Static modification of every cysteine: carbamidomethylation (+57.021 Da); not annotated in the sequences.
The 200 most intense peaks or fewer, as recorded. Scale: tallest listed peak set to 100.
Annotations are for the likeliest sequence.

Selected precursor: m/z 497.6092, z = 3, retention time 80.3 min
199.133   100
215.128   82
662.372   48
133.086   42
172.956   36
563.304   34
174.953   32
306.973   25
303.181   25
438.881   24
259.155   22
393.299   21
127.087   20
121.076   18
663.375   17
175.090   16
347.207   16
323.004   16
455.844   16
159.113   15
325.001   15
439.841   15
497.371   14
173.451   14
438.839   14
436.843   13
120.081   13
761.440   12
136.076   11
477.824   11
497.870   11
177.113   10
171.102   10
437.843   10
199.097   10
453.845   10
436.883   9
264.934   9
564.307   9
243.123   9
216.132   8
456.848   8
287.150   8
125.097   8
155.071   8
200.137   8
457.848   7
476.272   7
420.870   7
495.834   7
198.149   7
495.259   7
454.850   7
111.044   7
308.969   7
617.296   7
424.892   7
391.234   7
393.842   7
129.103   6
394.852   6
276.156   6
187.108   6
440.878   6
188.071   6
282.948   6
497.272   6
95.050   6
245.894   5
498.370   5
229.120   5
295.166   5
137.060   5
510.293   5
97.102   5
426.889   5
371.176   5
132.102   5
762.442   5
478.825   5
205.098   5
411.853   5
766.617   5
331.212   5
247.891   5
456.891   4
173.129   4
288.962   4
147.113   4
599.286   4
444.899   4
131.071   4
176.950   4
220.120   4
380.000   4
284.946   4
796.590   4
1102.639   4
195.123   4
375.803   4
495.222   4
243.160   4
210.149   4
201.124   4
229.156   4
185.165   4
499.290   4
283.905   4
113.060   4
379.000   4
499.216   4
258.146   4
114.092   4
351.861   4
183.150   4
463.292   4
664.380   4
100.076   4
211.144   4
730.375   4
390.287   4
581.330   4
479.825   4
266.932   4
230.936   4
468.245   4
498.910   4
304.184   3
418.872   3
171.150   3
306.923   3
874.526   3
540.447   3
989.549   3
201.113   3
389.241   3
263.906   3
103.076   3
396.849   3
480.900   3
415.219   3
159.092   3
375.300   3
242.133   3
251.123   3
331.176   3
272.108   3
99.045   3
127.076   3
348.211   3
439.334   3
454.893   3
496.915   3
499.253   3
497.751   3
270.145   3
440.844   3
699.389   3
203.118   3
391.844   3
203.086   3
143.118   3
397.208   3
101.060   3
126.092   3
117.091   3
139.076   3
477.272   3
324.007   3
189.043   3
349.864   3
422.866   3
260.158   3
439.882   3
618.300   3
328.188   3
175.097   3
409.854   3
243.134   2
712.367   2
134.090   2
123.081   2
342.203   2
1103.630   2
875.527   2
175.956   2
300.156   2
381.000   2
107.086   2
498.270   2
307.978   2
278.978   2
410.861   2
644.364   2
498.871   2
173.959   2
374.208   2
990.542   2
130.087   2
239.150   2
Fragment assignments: 662.372 y6, 563.304 y5, 663.375 y6 isotope, 175.090 a2, 761.440 y7, 564.307 y5 isotope, 476.272 y4, 617.296 b6, 129.103 y1-H2O, 276.156 y2, 371.176 b4-H2O, 762.442 y7 isotope, 147.113 y1, 599.286 b6-H2O, 1102.639 y10, 195.123 y3 2+, 258.146 y2-H2O, 664.380 y6 2nd isotope, 730.375 b7, 874.526 y8, 989.549 y9, 389.241 y3, 272.108 b3-H2O, 203.086 b2, 477.272 y4 isotope, 618.300 b6 isotope, 712.367 b7-H2O, 875.527 y8 isotope, 644.364 y6-H2O, 130.087 y1-NH3
Peptide call: AMSVLDLVVSSLEK
How sure: very likely
Runners-up: n/a
PTMs: none
Formula: C65H115N15O22S
Calculated monoisotopic mass: 1489.8062 Da
Share of listed intensity explained: 15%
Cleavages seen: 11 of 13
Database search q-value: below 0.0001
Observed mass: 1489.806 Da
Order taken from the database: A1-M2, S3-V4

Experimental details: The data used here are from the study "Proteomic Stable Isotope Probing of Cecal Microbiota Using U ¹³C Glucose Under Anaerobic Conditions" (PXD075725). Sample conditions: organism: mouse cecal microbiota; treatment: 100% U-13C glucose labelling; medium: deoxygenated M9 medium with 0.3 g/L sodium thioglycolate; setting: anaerobic incubation. The proteins had been digested by trypsin. Spectra from Orbitrap Fusion Lumos, fragmentation method HCD.